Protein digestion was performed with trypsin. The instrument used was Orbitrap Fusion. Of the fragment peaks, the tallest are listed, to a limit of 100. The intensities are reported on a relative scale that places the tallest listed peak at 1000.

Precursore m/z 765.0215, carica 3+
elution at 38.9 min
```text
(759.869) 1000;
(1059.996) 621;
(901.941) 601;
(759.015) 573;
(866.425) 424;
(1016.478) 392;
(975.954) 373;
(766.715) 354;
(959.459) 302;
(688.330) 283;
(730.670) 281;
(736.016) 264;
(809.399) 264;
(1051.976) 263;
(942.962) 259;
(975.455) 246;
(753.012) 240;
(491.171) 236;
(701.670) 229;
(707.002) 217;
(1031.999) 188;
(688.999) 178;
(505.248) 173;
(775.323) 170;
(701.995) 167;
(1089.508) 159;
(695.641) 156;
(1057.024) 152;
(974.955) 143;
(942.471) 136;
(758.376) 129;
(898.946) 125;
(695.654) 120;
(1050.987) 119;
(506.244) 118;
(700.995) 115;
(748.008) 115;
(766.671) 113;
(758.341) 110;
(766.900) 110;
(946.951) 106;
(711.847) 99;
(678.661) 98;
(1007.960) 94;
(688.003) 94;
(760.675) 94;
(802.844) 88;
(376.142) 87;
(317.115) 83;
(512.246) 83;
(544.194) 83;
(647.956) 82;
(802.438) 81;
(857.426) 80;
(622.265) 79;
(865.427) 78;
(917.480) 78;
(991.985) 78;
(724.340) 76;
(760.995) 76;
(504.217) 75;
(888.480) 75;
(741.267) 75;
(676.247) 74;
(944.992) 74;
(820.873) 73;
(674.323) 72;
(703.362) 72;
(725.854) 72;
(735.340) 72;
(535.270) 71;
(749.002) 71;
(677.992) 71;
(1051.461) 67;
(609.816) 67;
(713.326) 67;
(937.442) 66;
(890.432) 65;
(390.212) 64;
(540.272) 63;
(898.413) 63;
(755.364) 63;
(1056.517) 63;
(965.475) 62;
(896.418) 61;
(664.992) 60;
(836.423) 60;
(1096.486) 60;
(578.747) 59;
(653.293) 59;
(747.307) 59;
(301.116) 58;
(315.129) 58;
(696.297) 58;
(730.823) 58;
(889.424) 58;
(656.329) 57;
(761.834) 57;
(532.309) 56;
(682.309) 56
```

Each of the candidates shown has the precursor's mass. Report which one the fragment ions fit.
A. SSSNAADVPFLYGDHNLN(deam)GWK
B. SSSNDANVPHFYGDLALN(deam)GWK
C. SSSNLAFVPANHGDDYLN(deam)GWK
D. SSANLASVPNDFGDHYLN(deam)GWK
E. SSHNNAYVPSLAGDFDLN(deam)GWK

SSSNDANVPHFYGDLALN(deam)GWK, candidate B. How many b and y ions does each candidate match? 7 for A, 17 for B, 7 for C, 4 for D and 3 for E.

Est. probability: 98%
Peaks accounted for:
- y(3), 390.212
- y(4), 505.248
- y(7), 802.438
- y(8), 917.480
- y(13) 2+, 759.869
- y(14) 2+, 809.399
- y(15) 2+, 866.425
- y(16) 2+, 901.941
- y(17) 2+, 959.459
- y(18) 2+, 1016.478
- y(19) 2+, 1059.996
- y(19) 3+, 707.002
- b(4), 376.142
- b(5), 491.171
- b(7), 676.247
- b(8), 775.323
- b(11) 2+, 578.747
- b(15) 2+, 802.844
- y(15)-H2O 2+, 857.426
- y(18)-NH3 2+, 1007.960
- y(19)-H2O 2+, 1050.987
- b(6)-H2O, 544.194
- parent-H2O 3+, 759.015
- internal NDA, 301.116